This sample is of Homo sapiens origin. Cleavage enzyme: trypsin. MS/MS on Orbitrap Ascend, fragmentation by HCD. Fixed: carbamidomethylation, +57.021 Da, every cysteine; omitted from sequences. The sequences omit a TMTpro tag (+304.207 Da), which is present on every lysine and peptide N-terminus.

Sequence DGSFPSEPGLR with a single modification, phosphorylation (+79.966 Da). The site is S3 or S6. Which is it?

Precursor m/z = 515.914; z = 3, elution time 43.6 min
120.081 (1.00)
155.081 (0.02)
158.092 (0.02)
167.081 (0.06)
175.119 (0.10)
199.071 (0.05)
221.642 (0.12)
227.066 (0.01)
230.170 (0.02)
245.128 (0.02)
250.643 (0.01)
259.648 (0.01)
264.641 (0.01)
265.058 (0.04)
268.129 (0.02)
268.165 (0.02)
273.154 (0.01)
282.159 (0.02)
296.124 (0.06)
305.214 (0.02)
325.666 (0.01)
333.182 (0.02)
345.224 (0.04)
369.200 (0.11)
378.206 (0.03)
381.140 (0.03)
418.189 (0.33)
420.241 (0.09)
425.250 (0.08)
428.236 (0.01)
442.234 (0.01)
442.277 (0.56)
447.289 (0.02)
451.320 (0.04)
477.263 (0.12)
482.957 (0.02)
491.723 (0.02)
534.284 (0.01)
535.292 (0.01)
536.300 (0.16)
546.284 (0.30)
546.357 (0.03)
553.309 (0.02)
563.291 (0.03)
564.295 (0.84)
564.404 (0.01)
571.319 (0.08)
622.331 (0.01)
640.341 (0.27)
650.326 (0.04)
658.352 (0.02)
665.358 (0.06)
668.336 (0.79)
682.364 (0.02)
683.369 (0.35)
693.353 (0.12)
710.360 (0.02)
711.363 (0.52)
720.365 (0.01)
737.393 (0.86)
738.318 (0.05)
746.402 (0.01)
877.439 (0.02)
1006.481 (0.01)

For y7++ at 418.189, b3 at 564.295 and b4 at 711.363, S6 gives a match and placement on S3 gives none. Modification site S6, peptide DGSFPS(+79.97)EPGLR.

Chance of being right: 0.99
Peak labels:
120.081: immonium F
155.081: internal PG
158.092: y1-NH3
175.119: y1
221.642: y4++
245.128: internal FP
265.058: internal PS(+79.97)
268.165: internal PGL
305.214: tag ion
345.224: y3
369.200: y7-H3PO4++
418.189: y7++
420.241: b1
425.250: y4-NH3
442.277: y4
477.263: b2
491.723: y8++
536.300: a3
546.284: b3-H2O
553.309: y5-H2O
564.295: b3
571.319: y5
640.341: y6-H3PO4
683.369: a4
693.353: b4-H2O
711.363: b4
737.393: y7-H3PO4
738.318: y6
877.439: b6-H3PO4
1006.481: b7-H3PO4